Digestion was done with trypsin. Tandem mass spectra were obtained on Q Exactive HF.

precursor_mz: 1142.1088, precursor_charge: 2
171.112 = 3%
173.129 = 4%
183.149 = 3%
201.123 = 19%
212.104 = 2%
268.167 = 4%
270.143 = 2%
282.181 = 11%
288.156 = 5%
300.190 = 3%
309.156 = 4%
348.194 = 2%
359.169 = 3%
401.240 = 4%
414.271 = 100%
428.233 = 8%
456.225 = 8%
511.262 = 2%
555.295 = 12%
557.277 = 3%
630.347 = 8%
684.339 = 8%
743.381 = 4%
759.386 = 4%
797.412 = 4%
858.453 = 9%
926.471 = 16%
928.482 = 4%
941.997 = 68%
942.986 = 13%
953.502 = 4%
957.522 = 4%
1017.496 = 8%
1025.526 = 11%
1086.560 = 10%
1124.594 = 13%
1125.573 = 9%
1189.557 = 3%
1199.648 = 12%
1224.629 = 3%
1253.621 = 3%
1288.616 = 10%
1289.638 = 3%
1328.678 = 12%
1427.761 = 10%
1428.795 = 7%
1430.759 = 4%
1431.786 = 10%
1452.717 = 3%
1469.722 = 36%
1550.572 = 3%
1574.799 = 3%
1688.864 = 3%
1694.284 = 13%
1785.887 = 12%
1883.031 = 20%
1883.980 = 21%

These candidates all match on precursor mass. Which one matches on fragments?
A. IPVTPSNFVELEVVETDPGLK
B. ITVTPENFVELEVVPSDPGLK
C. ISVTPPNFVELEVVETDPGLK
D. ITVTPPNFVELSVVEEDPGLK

Choice C, ISVTPPNFVELEVVETDPGLK. Matches (b and y ions) = 10 for A, 1 for B, 14 for C and 1 for D.

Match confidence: 0.99
Assignments:
GL internal: 171.11
a2: 173.13
b2: 201.12
PN internal: 212.10
SVT-H2O internal: 270.14
b3-H2O: 282.18
SVT internal: 288.16
b3: 300.19
PPN internal: 309.16
PNF internal: 359.17
b4: 401.24
y4: 414.27
PPNF internal: 456.23
PPNFV internal: 555.30
y6: 630.35
y7: 759.39
y8: 858.45
y17^2: 942.00
y9: 957.52
y10: 1086.56
y11: 1199.65
y12: 1328.68
y13: 1427.76
y15: 1688.86